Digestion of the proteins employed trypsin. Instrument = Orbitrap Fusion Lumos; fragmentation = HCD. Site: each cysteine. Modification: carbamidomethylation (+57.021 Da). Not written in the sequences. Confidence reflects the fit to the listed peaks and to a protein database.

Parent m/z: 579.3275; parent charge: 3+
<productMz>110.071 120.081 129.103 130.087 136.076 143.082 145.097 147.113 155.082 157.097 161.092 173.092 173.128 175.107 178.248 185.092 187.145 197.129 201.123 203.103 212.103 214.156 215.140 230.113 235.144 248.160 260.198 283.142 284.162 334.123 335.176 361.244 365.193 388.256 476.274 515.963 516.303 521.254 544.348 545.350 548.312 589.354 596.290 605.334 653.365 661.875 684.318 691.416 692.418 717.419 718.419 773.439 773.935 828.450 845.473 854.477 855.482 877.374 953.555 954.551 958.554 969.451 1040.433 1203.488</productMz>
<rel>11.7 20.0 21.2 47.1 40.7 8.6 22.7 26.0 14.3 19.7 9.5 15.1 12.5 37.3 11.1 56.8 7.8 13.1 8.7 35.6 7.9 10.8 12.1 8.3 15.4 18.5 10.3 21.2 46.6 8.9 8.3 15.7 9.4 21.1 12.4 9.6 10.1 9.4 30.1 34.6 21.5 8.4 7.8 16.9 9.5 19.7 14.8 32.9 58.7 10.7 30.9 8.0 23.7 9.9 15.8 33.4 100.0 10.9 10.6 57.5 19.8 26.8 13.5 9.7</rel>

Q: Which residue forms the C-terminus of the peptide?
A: K = lysine.

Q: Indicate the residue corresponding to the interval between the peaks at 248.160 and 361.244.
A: The step is 113.084; leucine or isoleucine (L/I) has residue mass 113.084 and matches it.

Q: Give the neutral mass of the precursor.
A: The value is 1734.961 Da, the product of (m/z − 1.00728) and 3.

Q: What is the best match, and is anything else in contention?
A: ATQILNHLQQLDLTK
ID confidence: 99%

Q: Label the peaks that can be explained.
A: 110.071 [Imm-H]; 129.103 [y1-H2O]; 130.087 [y1-NH3]; 145.097 [a2]; 147.113 [y1]; 155.082 [b2-H2O]; 173.092 [b2]; 248.160 [y2]; 283.142 [b3-H2O]; 361.244 [y3]; 365.193 [internal LNH]; 476.274 [y4]; 548.312 [y9^2]; 589.354 [y5]; 605.334 [y10^2]; 653.365 [y11-NH3^2]; 661.875 [y11^2]; 717.419 [y6]; 718.419 [y12^2]; 773.439 [y13-H2O^2]; 773.935 [y13-NH3^2]; 828.450 [y7-NH3]; 845.473 [y7]; 958.554 [y8]
Another precursor seems to contribute: TTVYFGVGAIK, 2+, precursor 578.32. Ions: 203.103 [b2]; 260.198 [y2]; 388.256 [y4]; 544.348 [y6]; 691.416 [y7]; 854.477 [y8]